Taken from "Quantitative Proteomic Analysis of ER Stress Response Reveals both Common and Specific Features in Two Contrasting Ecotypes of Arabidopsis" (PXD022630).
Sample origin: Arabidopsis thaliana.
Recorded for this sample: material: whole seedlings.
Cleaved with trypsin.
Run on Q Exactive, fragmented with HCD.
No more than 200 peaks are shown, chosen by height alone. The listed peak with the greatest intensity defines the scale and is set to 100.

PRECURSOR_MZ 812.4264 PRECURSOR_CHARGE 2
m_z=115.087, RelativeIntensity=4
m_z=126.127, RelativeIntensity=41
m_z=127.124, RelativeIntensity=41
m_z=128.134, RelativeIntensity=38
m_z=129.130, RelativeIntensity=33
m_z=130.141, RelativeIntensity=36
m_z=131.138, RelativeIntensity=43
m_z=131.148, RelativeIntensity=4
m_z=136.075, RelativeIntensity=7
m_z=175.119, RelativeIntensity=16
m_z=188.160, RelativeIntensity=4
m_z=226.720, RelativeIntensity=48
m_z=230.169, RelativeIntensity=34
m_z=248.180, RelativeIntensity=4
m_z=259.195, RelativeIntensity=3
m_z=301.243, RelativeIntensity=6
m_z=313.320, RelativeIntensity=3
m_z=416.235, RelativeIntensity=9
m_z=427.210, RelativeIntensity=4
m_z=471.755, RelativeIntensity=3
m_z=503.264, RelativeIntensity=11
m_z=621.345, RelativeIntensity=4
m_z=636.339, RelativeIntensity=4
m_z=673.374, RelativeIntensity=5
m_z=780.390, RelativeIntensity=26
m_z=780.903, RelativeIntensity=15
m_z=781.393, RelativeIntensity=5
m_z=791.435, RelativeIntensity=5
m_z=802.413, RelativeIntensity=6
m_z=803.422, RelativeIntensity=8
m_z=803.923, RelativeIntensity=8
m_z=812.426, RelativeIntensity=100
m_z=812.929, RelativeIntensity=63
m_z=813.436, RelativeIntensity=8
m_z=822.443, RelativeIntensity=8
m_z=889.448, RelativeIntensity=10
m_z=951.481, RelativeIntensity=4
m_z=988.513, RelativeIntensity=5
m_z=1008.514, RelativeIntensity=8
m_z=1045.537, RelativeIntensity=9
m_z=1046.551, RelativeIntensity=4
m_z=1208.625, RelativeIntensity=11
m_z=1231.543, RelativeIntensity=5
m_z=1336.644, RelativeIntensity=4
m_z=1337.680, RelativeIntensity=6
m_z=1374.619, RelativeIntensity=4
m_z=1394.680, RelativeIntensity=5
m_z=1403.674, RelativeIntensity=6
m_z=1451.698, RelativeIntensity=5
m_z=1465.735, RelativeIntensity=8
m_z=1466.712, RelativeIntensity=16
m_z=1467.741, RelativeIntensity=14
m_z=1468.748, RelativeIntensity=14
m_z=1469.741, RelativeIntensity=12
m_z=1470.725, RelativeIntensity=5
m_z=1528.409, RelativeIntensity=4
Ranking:
1. (tmt)-GESIGESVGYQIR [99%]
Share of listed intensity explained: 72%; Precursor neutral mass: 1622.838 Da
Fragment annotation: 812.426 parent 2+, 812.929 parent 2+ isotope, 131.138 reporter ion, 127.124 reporter ion, 126.127 reporter ion, 128.134 reporter ion, 130.141 reporter ion, 230.169 cleaved tag, 129.130 reporter ion, 175.119 y1, 1208.625 b10, 503.264 b3, 889.448 b7, 416.235 b2, 1045.537 b9, 1008.514 y9, 803.422 parent-H2O 2+, 813.436 parent 2+ 2nd isotope, 822.443 y7, 803.923 parent-H2O 2+ isotope, 136.075 immonium Y, 802.413 b6, 1337.680 y12, 673.374 b5, 988.513 b8, 636.339 y5, 131.148 reporter ion, 1336.644 b11, 951.481 y8, 1046.551 b9 isotope, 259.195 a1